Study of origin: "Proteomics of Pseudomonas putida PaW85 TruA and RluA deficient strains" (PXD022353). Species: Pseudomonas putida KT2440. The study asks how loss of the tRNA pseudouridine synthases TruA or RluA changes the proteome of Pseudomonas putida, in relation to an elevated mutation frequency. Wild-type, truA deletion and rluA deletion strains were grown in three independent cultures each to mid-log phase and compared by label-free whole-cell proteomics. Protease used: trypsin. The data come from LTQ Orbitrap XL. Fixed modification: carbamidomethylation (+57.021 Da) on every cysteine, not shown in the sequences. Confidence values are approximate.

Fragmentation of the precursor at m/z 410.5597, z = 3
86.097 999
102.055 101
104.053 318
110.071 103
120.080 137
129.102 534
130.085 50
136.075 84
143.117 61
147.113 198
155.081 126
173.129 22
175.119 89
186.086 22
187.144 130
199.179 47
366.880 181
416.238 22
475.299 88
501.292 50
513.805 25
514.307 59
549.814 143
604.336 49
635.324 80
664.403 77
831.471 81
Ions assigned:
147.113,y1
475.299,y4
604.336,y5
831.471,y8
416.238,y8(2+)
501.292,y10(2+)
549.814,y11(2+)
366.880,y11(3+)
129.102,y1-18
130.085,y1-17
155.081,internal PG
86.097,Imm-L/I
102.055,Imm-E
104.053,Imm-M
Top hit: MPGIGGLEATRK [very high]
Chemical formula: C52H92N16O16S
Calculated mass: 1228.6598 Da
Matched intensity: 76%
Backbone bonds with an ion: 6 of 11
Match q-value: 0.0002
Measured neutral mass: 1228.657 Da
Order not fixed by the main ion series: G3-I4, G5-L7, A9-R11